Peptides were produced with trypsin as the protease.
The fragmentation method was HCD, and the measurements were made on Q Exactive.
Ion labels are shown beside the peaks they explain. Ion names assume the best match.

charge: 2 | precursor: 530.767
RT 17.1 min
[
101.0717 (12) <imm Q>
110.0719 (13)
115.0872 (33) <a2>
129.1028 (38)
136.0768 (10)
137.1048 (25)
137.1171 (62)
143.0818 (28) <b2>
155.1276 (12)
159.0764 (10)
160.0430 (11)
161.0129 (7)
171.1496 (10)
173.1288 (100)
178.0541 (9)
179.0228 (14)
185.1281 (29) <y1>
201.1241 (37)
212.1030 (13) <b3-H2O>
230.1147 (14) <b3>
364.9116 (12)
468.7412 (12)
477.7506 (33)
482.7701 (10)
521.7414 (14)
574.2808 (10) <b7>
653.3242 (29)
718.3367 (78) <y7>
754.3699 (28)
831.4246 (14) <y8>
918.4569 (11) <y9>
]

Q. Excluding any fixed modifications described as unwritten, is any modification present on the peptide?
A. The answer is yes: a heavy SILAC label on R11.

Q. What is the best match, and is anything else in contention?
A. AASLGSSQSSR(+10), probability 99%

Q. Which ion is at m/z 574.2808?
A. The ion b7 gives the peak at m/z 574.2808; it corresponds to the first 7 residues (AASLGSS), charge 1+.

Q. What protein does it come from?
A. Isoform 5 of Calpastatin (CAST, P20810-5, Homo sapiens), residues 49 to 59.

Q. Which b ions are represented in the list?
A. b2, b3 and b7.